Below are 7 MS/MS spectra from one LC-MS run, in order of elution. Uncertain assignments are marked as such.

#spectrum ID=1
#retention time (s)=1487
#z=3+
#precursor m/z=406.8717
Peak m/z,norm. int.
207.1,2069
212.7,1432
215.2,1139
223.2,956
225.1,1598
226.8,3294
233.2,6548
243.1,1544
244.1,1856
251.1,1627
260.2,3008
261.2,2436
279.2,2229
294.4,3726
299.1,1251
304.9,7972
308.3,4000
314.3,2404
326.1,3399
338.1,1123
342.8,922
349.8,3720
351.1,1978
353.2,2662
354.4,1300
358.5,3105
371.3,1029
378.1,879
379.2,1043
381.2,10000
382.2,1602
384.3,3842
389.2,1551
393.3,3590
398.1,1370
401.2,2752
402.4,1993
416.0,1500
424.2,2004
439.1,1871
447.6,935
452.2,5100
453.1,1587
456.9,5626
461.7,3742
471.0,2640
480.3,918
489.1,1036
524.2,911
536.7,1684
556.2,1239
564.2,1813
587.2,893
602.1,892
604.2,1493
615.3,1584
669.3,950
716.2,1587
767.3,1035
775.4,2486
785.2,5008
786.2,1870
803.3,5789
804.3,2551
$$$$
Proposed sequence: RSHAYTSHLF, probability 98%
Modifications: none | Elemental formula: C55H79N17O15 | Bond coverage: 7 of 9 | Termini: one end was not made by the enzyme
Peaks accounted for: 279.2 -> y2, 416.0 -> y3, 604.2 -> y5, 767.3 -> y6, 384.3 -> y6^2, 326.1 -> y8^3, 244.1 -> b2, 381.2 -> b3, 452.2 -> b4, 226.8 -> b4^2, 615.3 -> b5, 308.3 -> b5^2, 358.5 -> b6^2, 803.3 -> b7, 471.0 -> b8^2, 353.2 -> a3, 401.2 -> prec-H2O^3, 382.2 -> b3+i, 453.1 -> b4+i, 804.3 -> b7+i

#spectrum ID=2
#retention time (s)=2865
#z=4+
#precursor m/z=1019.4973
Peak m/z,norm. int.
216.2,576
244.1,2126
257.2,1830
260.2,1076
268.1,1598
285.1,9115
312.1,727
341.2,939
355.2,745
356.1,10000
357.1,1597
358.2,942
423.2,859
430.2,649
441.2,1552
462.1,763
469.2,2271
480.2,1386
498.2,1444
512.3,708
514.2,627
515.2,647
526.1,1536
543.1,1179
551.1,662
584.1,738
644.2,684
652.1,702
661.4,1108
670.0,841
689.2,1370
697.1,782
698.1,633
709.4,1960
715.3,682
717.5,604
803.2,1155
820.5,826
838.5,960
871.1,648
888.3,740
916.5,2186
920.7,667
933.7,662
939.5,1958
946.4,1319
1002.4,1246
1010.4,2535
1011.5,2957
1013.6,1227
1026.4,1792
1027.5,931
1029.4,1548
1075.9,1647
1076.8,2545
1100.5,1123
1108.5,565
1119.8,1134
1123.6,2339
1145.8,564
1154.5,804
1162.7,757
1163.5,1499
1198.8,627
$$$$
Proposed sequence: GENELTATASTDNGTTDASSPITVTLDQEKPELTLDNPK selected as M+1, probability 75%; GENELTATASTDN(deam)GTTDASSPITVTLDQEKPELTLDNPK, probability 10%
The 1 Da shift has two readings: isotope or deamidation.
Peaks accounted for for the first candidate: 244.1 -> y2, 1026.4 -> y9, 1154.5 -> y10, 820.5 -> y14^2, 871.1 -> y15^2, 920.7 -> y16^2, 1075.9 -> y19^2, 1119.8 -> y20^2, 1163.5 -> y21^2, 1198.8 -> y22^2, 430.2 -> b4, 543.1 -> b5, 644.2 -> b6, 715.3 -> b7, 341.2 -> y3-NH3, 526.1 -> b5-NH3, 515.2 -> a5, 946.4 -> a10, 1027.5 -> y9+i

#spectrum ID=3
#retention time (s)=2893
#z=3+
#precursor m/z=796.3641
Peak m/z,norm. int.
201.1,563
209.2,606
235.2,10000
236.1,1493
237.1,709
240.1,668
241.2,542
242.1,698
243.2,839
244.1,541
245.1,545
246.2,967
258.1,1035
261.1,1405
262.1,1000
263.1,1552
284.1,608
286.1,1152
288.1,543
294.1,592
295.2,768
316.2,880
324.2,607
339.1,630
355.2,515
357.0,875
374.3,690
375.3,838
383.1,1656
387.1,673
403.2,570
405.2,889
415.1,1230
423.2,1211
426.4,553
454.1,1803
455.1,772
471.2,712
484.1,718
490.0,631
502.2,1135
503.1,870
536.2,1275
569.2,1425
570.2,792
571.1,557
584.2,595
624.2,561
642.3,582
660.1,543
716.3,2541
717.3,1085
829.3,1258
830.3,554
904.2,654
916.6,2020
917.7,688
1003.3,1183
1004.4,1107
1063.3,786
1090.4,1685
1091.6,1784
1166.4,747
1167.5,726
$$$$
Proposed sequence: YVN(deam)GLESSAEDMSSSLFDAHVK, probability 90%
Modifications: deamidation on N3 | Elemental formula: C102H155N25O39S | Bond coverage: 10 of 21
Peaks accounted for: 246.2 -> y2, 383.1 -> y3, 454.1 -> y4, 569.2 -> y5, 716.3 -> y6, 829.3 -> y7, 415.1 -> y7^2, 1003.3 -> y9, 502.2 -> y9^2, 1090.4 -> y10, 263.1 -> b2, 1166.4 -> b11, 245.1 -> b2-H2O, 904.2 -> b9-H2O, 235.2 -> a2, 717.3 -> y6+i, 830.3 -> y7+i

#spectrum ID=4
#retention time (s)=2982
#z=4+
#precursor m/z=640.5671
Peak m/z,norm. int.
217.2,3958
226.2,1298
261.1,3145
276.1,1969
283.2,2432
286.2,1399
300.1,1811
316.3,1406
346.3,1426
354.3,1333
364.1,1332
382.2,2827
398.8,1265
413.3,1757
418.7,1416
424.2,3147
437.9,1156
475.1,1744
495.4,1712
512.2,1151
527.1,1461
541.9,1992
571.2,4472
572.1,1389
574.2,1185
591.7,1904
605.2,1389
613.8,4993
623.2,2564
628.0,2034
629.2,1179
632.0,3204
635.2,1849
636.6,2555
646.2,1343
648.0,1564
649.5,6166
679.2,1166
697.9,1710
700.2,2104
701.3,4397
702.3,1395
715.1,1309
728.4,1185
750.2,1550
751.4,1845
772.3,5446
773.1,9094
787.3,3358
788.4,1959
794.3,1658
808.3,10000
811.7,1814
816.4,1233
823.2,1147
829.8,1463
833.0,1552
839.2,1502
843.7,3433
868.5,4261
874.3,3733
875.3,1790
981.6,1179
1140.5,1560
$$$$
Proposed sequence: AGFKPGEEVK(but)LAMDAASSEFYNK, probability 85%
Modifications: butyrylation on K10 | Elemental formula: C115H175N27O37S | Bond coverage: 13 of 22
Peaks accounted for: 261.1 -> y2, 424.2 -> y3, 571.2 -> y4, 286.2 -> y4^2, 700.2 -> y5, 787.3 -> y6, 874.3 -> y7, 632.0 -> y11^2, 823.2 -> y14^2, 276.1 -> b3, 816.4 -> b8, 613.8 -> b11^2, 649.5 -> b12^2, 772.3 -> b14^2, 808.3 -> b15^2, 843.7 -> b16^2, 572.1 -> y4+i, 875.3 -> y7+i

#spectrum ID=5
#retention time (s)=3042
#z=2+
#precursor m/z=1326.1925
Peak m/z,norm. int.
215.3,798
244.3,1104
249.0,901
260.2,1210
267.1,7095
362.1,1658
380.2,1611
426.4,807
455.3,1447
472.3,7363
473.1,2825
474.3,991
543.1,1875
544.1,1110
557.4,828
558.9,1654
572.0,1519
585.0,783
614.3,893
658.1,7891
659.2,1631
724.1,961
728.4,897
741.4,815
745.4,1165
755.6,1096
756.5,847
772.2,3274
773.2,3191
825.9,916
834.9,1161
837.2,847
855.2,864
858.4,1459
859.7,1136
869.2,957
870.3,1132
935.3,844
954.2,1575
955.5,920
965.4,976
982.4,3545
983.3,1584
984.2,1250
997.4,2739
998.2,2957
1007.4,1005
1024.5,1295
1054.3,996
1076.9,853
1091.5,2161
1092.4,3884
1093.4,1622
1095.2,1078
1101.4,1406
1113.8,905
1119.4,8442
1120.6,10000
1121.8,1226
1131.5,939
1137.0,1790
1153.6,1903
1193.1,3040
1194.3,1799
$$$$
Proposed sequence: HELYDNPLHPYTQALLSSVPVTR selected as M+1, probability 90%; HELYDN(deam)PLHPYTQALLSSVPVTR, probability 10%
The 1 Da shift has two readings: isotope or deamidation.
Modifications: none | Elemental formula: C120H184N32O36 | Bond coverage: 10 of 22
Peaks accounted for for the first candidate: 472.3 -> y4, 745.4 -> y7, 858.4 -> y8, 834.9 -> y15^2, 1193.1 -> y21^2, 267.1 -> b2, 380.2 -> b3, 543.1 -> b4, 772.2 -> b6, 869.2 -> b7, 982.4 -> b8, 1119.4 -> b9, 455.3 -> y4-NH3, 728.4 -> y7-NH3, 1024.5 -> y10-H2O, 1153.6 -> y11-NH3, 249.0 -> b2-H2O, 362.1 -> b3-H2O, 965.4 -> b8-NH3, 1101.4 -> b9-H2O, 1091.5 -> a9, 658.1 -> b5 or y6, 473.1 -> y4+i, 983.3 -> b8+i

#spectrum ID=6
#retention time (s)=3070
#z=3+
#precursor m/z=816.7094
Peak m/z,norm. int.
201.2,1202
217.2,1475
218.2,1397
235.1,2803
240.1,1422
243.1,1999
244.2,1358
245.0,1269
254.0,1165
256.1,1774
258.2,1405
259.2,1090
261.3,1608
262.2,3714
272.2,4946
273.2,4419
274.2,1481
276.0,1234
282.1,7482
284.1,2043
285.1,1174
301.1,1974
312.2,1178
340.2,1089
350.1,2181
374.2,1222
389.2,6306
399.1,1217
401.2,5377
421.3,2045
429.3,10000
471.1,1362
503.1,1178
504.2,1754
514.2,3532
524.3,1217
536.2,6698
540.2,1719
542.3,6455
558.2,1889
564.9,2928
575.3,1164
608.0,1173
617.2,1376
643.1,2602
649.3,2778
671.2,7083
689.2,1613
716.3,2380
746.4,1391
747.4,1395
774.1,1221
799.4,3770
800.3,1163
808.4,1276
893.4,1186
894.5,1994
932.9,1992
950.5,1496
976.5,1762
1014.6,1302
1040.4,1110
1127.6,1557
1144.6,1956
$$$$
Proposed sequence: no reliable match

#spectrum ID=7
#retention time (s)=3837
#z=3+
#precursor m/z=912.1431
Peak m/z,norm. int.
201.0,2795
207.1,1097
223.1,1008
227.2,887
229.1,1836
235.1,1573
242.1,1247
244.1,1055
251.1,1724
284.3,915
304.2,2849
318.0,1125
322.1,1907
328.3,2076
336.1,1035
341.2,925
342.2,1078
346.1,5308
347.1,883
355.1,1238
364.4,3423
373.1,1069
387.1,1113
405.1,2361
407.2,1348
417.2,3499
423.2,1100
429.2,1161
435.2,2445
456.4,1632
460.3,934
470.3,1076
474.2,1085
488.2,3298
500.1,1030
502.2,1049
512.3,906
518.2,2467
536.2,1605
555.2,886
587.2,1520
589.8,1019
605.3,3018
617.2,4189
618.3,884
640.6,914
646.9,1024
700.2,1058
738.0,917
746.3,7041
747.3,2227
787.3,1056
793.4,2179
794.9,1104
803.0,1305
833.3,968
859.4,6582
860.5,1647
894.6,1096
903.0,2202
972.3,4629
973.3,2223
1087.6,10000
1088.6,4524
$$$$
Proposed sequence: MPFNVLKNNNVYTARINEQFPPK, probability 30%
Peaks accounted for: 244.1 -> y2, 341.2 -> y3, 488.2 -> y4, 859.4 -> y7, 972.3 -> y8, 787.3 -> y20^3, 229.1 -> b2, 470.3 -> y4-H2O, 201.0 -> a2, 860.5 -> y7+i, 973.3 -> y8+i

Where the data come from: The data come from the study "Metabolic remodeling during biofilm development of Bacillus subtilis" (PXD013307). organism=Bacillus subtilis subsp. subtilis NCIB 3610 = ATCC 6051 = DSM 10. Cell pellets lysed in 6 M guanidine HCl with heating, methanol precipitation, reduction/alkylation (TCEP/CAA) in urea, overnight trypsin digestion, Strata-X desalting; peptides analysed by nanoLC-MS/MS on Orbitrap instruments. Sample conditions: strain: NCIB 3610; material: pellicle biofilm cells; time: 32 h. The digestion used trypsin. Fragmentation used: HCD. Fragment m/z values are accurate only to about 0.5.